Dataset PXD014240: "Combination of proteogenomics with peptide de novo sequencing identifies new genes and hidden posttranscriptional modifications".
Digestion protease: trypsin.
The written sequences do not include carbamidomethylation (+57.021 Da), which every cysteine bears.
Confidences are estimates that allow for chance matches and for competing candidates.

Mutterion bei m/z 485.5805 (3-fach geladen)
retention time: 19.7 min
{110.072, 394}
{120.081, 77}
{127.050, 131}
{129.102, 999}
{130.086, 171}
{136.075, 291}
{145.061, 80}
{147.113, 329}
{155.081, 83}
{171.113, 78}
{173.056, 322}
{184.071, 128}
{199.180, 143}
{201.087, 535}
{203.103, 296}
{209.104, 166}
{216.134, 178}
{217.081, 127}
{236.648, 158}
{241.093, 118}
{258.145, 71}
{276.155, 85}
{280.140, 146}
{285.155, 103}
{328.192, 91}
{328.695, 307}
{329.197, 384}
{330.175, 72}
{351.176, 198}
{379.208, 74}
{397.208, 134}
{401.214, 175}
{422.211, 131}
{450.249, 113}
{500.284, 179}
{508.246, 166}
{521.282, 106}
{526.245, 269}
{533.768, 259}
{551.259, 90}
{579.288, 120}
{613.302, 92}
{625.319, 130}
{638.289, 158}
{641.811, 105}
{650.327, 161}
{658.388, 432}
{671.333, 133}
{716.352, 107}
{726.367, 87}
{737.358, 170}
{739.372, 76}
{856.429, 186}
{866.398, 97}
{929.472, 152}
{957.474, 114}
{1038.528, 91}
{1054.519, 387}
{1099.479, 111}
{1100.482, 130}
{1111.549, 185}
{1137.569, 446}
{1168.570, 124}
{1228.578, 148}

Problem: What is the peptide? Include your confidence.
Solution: SKNAVSEAAAHAVEA 99%

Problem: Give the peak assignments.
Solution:
- 110.072: imm. H
- 201.087: y(2)-H2O
- 216.134: b(2)
- 258.145: internal AVS
- 280.140: internal AAH
- 285.155: b(6)-H2O(2+)
- 330.175: b(3)
- 351.176: internal AAAH
- 379.208: internal AHAV
- 401.214: b(4)
- 500.284: b(5)
- 508.246: y(5)-H2O
- 533.768: b(11)(2+)
- 579.288: y(6)-H2O
- 650.327: y(7)-H2O
- 716.352: b(7)
- 739.372: y(8)
- 929.472: b(10)
- 1054.519: y(11)
- 1137.569: b(12)

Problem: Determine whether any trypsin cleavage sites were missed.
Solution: The count is 1, after K2.

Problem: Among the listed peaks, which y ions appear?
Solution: y8 and y11.

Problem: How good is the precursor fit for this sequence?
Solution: Against the calculated m/z of 485.5793, the error is +2.4 ppm.